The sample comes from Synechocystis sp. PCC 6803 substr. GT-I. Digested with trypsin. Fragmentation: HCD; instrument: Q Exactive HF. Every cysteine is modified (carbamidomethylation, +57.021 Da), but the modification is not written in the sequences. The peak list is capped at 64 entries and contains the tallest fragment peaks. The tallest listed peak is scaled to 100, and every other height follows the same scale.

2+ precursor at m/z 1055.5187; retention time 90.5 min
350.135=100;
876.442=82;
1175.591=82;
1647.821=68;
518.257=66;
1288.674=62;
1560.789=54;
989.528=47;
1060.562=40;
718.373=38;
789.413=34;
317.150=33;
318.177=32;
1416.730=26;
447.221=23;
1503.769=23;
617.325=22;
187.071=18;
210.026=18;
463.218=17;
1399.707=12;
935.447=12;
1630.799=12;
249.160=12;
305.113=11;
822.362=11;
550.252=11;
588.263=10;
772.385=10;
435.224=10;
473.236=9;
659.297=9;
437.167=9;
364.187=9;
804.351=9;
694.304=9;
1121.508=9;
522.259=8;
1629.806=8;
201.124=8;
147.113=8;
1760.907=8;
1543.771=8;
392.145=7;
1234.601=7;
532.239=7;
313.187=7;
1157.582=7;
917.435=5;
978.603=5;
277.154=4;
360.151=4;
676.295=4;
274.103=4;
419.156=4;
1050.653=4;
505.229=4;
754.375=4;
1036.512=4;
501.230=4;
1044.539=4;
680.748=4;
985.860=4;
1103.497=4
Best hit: GEYLSGSQLDALSATVAEGNK
Confidence: secure, 99%
Modified residues: none
Formula: C89H144N24O35
Share of listed intensity explained: 87%
Cleavages seen: 18 of 20
From protein: C-phycocyanin beta subunit (cpcB, Q54714)
Organism: Synechocystis sp.
Residues the ladder does not order: G1-E2, G19-N20
Fragment annotation: [(147.11, "y1"), (187.07, "b2"), (201.12, "LS internal"), (249.16, "YL-CO internal"), (277.15, "YL internal"), (318.18, "y3"), (350.14, "b3"), (360.15, "SGSQ internal"), (364.19, "YLS internal"), (435.22, "a4"), (447.22, "y4"), (463.22, "b4"), (501.23, "y5-NH3"), (518.26, "y5"), (522.26, "a5"), (532.24, "b5-H2O"), (550.25, "b5"), (617.33, "y6"), (676.30, "b7-H2O"), (694.30, "b7"), (718.37, "y7"), (772.39, "y8-NH3"), (789.41, "y8"), (804.35, "b8-H2O"), (822.36, "b8"), (876.44, "y9"), (917.44, "b9-H2O"), (935.45, "b9"), (989.53, "y10"), (1060.56, "y11"), (1103.50, "b11-H2O"), (1121.51, "b11"), (1157.58, "y12-H2O"), (1175.59, "y12"), (1234.60, "b12"), (1288.67, "y13"), (1399.71, "y14-NH3"), (1416.73, "y14"), (1503.77, "y15"), (1543.77, "y16-NH3"), (1560.79, "y16"), (1629.81, "y17-H2O"), (1630.80, "y17-NH3"), (1647.82, "y17"), (1760.91, "y18")]